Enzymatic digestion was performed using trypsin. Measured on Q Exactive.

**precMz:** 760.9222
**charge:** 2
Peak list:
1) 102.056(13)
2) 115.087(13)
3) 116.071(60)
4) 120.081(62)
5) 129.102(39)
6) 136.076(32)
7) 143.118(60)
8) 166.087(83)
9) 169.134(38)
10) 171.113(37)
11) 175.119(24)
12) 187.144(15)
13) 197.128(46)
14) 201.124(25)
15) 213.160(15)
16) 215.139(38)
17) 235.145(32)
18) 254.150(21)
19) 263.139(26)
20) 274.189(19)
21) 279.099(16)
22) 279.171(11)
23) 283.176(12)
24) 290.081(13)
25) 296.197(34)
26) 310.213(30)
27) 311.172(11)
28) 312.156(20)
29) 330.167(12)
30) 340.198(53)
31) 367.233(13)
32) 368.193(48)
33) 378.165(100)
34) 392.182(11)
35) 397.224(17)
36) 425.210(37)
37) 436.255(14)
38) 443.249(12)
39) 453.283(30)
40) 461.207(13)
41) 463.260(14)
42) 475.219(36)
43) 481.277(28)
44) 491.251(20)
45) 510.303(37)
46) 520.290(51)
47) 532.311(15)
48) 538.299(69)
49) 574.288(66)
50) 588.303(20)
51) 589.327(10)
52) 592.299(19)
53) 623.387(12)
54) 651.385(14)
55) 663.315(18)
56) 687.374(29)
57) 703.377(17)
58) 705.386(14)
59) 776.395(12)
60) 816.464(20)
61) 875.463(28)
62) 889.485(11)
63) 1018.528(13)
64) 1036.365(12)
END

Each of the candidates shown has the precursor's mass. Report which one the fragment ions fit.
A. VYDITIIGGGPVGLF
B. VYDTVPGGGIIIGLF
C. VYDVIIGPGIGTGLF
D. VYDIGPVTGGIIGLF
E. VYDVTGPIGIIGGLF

A. b and y ions that find a matching peak: 10 for A, 4 for B, 4 for C, 5 for D and 4 for E.

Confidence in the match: 99%
Peaks accounted for: 120.08 [imm(F)], 136.08 [imm(Y)], 166.09 [y1], 235.15 [a2], 254.15 [internal GPV], 263.14 [b2], 279.17 [y2], 311.17 [internal GGPV], 312.16 [internal DIT-H2O], 330.17 [internal DIT], 367.23 [internal PVGL], 378.17 [b3], 392.18 [internal YDI], 443.25 [internal DITI], 491.25 [b4], 532.31 [y5], 574.29 [b5-H2O], 592.30 [b5], 687.37 [b6-H2O], 703.38 [y8], 705.39 [b6], 816.46 [y9]